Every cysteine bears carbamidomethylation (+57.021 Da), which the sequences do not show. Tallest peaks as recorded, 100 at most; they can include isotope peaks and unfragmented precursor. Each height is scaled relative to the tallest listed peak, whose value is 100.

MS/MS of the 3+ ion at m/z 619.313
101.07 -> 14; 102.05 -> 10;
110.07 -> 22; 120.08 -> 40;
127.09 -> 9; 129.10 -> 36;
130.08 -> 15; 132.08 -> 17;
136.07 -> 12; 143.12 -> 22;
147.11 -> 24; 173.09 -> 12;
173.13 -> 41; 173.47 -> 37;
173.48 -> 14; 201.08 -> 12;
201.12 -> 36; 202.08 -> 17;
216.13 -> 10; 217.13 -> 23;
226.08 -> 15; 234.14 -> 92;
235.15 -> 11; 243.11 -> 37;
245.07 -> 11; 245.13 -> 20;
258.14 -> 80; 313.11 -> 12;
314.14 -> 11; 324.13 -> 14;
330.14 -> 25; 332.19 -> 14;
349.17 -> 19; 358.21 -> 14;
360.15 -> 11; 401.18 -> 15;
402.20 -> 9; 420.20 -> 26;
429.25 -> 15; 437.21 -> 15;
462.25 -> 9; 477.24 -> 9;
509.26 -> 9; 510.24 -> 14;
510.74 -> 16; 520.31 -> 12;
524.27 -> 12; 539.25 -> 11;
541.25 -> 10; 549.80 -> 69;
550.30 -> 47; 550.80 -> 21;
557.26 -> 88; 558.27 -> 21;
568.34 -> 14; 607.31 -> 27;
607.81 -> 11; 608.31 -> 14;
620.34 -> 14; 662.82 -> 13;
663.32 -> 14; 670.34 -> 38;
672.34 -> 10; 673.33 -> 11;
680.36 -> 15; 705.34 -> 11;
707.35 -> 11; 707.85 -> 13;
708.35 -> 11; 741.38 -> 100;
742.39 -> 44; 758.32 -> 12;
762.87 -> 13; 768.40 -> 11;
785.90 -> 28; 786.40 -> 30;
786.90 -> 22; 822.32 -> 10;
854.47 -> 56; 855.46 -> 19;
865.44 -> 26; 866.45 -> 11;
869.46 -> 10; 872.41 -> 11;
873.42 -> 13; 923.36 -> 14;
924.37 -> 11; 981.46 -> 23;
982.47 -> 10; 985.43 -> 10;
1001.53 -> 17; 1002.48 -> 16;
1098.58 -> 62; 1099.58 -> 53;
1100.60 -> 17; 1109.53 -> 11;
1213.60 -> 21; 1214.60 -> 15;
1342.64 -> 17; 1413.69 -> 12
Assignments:
ion	m/z
y(1)	147.11
y(2)	234.14
y(3)	349.17
y(4)	420.20
y(5)	557.26
y(6)	670.34
y(7)	741.38
y(8)	854.47
y(9)	1001.53
y(10)	1098.58
y(10)^2+	549.80
y(11)^2+	607.31
y(12)	1342.64
y(13)	1413.69
y(13)^2+	707.35
b(2)	201.12
b(7)	758.32
y(1)-H2O	129.10
y(1)-NH3	130.08
y(2)-H2O	216.13
y(5)-H2O	539.25
y(12)-H2O^2+	662.82
y(12)-NH3^2+	663.32
y(14)-NH3^2+	762.87
a(2)	173.13
int AE-CO	173.09
int AE	201.08
int SN	202.08
int PF-CO	217.13
int NQ	243.11
int ED	245.07
int PF	245.13
int NQA	314.14
int HAD	324.13
int SNQ	330.14
int PFI	358.21
int DPF	360.15
int SNQA	401.18
int PFIA	429.25
int IHAD	437.21
immonium Q	101.07
immonium E	102.05
immonium H	110.07
immonium F	120.08
y(2) isotope	235.15
y(10)^2+ isotope	550.30
y(10)^2+ 2nd isotope	550.80
y(5) isotope	558.27
y(11)^2+ isotope	607.81
y(13)^2+ isotope	707.85
y(13)^2+ 2nd isotope	708.35
y(7) isotope	742.39
y(10) isotope	1099.58
y(10) 2nd isotope	1100.60
Likeliest peptide: ISNQAEDPFIAIHADSK [very strong, 99%]
Calculated monoisotopic mass: 1854.9112 Da
Share of listed intensity explained: 66%
Bond coverage: 14 of 16
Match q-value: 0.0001
Observed mass: 1854.917 Da

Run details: Sample organism: Labeo rohita. Sample details: material: intestine tissue; treatment: vehicle (PBS injection); time: 48 hours post infection. The sample was digested using trypsin. Instrument: Orbitrap Fusion (fragmentation by HCD).